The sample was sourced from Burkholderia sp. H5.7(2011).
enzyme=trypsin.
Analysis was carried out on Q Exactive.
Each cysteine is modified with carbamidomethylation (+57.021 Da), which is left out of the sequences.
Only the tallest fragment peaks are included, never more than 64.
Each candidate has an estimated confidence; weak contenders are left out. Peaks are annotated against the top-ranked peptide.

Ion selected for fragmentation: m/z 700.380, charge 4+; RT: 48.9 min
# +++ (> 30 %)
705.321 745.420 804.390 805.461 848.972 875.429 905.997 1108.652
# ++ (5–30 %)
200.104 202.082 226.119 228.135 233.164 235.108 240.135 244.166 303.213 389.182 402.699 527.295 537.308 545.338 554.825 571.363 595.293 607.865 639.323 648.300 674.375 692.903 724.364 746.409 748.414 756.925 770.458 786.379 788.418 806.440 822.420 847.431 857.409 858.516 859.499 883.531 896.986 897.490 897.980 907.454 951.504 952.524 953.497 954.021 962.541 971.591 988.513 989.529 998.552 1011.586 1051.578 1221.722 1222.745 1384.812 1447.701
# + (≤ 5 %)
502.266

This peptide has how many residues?
24 residues.

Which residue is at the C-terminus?
Arginine, symbol R.

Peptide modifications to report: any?
No modifications to list.

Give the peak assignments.
303.213 (y2 +KR), 545.338 (y4 +IE), 674.375 (y5 +E), 745.420 (y6 +A), 858.516 (y7 +I), 971.591 (y8 +L), 1108.652 (y9 +H), 554.825 (y9++), 1221.722 (y10 +I), 1384.812 (y11 +Y), 692.903 (y11++), 756.925 (y12++ +Q), 805.461 (y13++ +P), 537.308 (y13+++), 848.972 (y14++ +S), 905.997 (y15++ +N), 962.541 (y16++ +L), 648.300 (b5), 705.321 (b6 +G), 804.390 (b7 +V), 402.699 (b7++), 875.429 (b8 +A), 988.513 (b9 +L), 595.293 (b11++ +NS), 748.414 (y12-NH3++), 896.986 (y15-H2O++), 897.490 (y15-NH3++), 954.021 (y16-NH3++), 989.529 (y17-NH3++), 240.135 (b2-NH3), 786.379 (b7-H2O), 857.409 (b8-H2O), 847.431 (a8), 202.082 (internal NS), 226.119 (internal PQ), 228.135 (internal LN), 389.182 (internal PQY), 502.266 (internal PQYI), 527.295 (internal YIHL), 639.323 (internal PQYIH)

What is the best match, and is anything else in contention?
KQDFEGVALNSPQYIHLIAEIEKR, probability 99%